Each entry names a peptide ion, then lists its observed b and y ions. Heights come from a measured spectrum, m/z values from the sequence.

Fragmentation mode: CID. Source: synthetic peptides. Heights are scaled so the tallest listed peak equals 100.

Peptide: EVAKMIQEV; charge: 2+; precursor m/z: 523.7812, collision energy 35
375.187;100 y3
229.118;88 b2
465.242;57 b8++
800.433;53 b7
619.312;45 y5
818.444;45 y7
247.129;43 y2
672.375;36 b6
747.407;33 y6
929.476;21 b8
488.271;17 y4
428.250;7 b4
300.155;3 b3
400.720;3 b7++
559.291;3 b5
374.207;2 y6++

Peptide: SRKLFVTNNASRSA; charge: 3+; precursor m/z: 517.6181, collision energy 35
491.257;100 y5
605.300;95 y6
420.220;85 y4
719.343;58 y7
731.456;40 b6
820.391;35 y8
473.777;31 b8++
366.232;20 b6++
485.319;19 b4
732.408;19 y13++
566.317;16 b10++
303.154;15 y6++
632.388;15 b5
410.699;14 y8++
416.756;14 b7++
333.188;10 y3
530.799;10 b9++
832.504;10 b7
460.233;7 y9++
316.698;5 b5++
244.140;4 b2
360.175;4 y7++
372.235;4 b3
609.833;4 b11++
654.357;4 y12++
687.884;4 b12++
919.459;3 y9
946.547;3 b8
177.087;2 y2
533.767;1 y10++
590.309;1 y11++

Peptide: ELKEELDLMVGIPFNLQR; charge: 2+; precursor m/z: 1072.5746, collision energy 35
774.426;100 y6
944.531;46 y8
1370.724;43 b12
1043.600;22 y9
1200.618;17 b10
1174.640;14 y10
1287.724;14 y11
887.510;10 y7
1402.751;9 y12
970.509;7 b8
1101.550;7 b9
1257.640;7 b11
857.425;6 b7
1008.053;5 y17++
951.511;4 y16++
1515.835;4 y13
742.398;3 b6
1644.878;3 y14
1773.920;3 y15
1970.030;3 b17
500.271;2 b4
530.305;2 y4
629.314;2 b5
416.262;1 y3
985.519;1 b17++
1841.972;1 b16